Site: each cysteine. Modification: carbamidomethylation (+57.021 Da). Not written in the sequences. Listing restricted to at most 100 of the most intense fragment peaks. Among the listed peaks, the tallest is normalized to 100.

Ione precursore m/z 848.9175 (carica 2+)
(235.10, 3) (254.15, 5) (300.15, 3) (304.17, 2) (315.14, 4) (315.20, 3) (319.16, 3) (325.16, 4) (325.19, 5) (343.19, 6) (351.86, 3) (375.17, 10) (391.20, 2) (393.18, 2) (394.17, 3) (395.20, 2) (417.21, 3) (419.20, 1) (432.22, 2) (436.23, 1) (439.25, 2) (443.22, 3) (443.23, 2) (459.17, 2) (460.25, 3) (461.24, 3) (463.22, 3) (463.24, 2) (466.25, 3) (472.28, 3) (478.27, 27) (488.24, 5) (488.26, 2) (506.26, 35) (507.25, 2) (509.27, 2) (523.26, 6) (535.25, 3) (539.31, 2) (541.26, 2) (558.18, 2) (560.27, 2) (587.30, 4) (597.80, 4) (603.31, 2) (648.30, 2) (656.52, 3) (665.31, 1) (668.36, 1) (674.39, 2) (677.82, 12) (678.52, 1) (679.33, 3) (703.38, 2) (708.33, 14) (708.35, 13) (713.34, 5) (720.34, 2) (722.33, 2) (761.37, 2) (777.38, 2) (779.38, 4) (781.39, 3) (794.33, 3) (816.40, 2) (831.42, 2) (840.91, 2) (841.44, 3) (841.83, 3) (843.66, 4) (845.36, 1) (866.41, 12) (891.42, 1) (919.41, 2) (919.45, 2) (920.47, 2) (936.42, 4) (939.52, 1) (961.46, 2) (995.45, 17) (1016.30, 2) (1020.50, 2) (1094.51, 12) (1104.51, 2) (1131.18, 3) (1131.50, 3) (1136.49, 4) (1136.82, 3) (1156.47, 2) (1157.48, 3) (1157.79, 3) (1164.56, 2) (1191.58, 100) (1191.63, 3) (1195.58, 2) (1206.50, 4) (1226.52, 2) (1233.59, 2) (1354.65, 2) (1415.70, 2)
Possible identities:
1. ALSAYPVESAGQGAYGR (0.99)
Error: -0.7 ppm
Share of listed intensity explained: 57%
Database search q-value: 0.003
Protein's organism: Flavobacterium johnsoniae
Cleavage: one end was not made by the enzyme
Stretches of unproven order: A1-S3, G11-Q12, Y15-R17
Explained peaks: y12 1191.58, b5 506.26, a5 478.27, y10 995.45, y7 708.35, y11 1094.51, y13++ 677.82, y9 866.41, b4 343.19, y5 523.26, b3-H2O 254.15, b4-H2O 325.19, y14++ 713.34, y8 779.38, a4 315.20, AY internal 235.10, y4 466.25, y3 395.20, b5-H2O 488.26, b8 831.42, b6 603.31, y13 1354.65

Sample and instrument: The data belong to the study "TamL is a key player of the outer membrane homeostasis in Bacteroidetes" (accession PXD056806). Biological source: Flavobacterium johnsoniae. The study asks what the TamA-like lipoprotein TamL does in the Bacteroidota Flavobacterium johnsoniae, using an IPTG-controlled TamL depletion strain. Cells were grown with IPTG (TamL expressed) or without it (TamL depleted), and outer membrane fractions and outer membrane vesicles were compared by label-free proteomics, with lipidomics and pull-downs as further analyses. Outer membrane or OMV proteins digested by FASP with trypsin; nanoLC (C18 Aurora 25 cm, 60 min gradient) on timsTOF Pro with DDA-PASEF. Conditions of this sample: medium: CYE medium. Proteins were subjected to digestion with trypsin. Mass spectrometer: timsTOF Pro.